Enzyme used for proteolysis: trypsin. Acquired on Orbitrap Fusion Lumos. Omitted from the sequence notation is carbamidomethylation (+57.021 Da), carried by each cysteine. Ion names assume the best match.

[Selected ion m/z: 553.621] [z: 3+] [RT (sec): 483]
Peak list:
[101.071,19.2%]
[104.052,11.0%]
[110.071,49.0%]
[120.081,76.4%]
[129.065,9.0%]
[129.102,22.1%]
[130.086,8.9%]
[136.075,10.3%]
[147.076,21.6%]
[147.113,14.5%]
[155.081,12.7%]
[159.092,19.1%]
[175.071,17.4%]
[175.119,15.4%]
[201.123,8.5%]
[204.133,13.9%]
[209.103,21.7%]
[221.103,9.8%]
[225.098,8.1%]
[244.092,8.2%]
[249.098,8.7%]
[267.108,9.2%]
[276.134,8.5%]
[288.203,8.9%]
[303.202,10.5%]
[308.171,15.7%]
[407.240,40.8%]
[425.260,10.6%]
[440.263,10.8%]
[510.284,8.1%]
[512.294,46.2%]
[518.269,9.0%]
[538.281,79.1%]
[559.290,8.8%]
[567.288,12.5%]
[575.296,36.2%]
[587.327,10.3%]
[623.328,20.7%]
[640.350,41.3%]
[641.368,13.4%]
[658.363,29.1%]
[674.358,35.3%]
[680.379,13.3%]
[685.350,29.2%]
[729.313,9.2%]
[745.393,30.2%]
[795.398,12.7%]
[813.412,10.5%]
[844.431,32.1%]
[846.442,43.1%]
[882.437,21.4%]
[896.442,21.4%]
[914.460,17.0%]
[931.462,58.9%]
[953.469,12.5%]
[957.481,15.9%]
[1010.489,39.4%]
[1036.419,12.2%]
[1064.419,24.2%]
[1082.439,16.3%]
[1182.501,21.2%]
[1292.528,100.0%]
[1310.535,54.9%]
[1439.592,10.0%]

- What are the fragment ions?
  101.071: Q immonium, 104.052: M immonium, 110.071: H immonium, 120.081: F immonium, 129.102: y1-H2O, 130.086: y1-NH3, 147.113: y1, 209.103: b2, 308.171: b3, 407.240: b4, 510.284: a5, 518.269: y4, 538.281: b5, 575.296: y5, 674.358: y6, 685.350: b6, 745.393: y7, 795.398: b7-H2O, 813.412: b7, 846.442: y8, 896.442: b8-H2O, 914.460: b8, 957.481: y9-NH3

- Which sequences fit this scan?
  HAVVMFQTAVGHSFK
Est. probability: 99%

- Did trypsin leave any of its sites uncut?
  It has none.

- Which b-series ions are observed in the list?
  b2, b3, b4, b5, b6, b7 and b8.

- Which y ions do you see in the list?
  y1, y4, y5, y6, y7 and y8.